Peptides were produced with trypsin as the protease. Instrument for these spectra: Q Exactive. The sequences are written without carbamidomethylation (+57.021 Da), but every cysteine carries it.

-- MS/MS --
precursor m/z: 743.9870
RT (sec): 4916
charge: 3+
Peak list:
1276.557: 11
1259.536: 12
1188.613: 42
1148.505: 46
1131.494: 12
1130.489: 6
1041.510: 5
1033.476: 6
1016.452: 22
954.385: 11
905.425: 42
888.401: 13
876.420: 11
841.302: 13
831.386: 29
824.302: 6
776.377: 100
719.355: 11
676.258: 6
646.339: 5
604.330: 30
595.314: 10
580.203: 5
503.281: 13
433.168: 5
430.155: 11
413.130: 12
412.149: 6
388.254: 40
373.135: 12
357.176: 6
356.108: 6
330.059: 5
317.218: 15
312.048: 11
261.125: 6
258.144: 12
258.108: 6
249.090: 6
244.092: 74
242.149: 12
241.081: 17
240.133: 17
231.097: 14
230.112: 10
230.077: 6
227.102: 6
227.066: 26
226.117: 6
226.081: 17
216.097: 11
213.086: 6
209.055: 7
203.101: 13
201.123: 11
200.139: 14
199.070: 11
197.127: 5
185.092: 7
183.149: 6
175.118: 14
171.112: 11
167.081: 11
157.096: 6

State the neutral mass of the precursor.
Using (m/z − 1.00728) × 3, the mass is 2228.939 Da.

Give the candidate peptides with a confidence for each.
1. DQEGYTM(+15.99)LQDQEGDTDAGLK [99%]

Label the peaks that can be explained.
mz,ion
317.218,y3
388.254,y4
503.281,y5
604.330,y6
719.355,y7
776.377,y8
905.425,y9
1033.476,y10
1148.505,y11
1276.557,y12
244.092,b2
373.135,b3
430.155,b4
841.302,b7
954.385,b8
1016.452,y10-NH3
1130.489,y11-H2O
1259.536,y12-NH3
226.081,b2-H2O
227.066,b2-NH3
356.108,b3-NH3
412.149,b4-H2O
413.130,b4-NH3
676.258,b6-H2O
216.097,a2
171.112,internal GL
230.112,internal QE-CO
242.149,internal LQ
249.090,internal TM(+15.99)
258.108,internal QE
261.125,internal M(+15.99)L
357.176,internal LQD

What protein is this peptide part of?
Microtubule-associated protein tau (MAPT, P57786, Macaca mulatta), residues 25 to 44 (not unique: other genes encoding it, 1).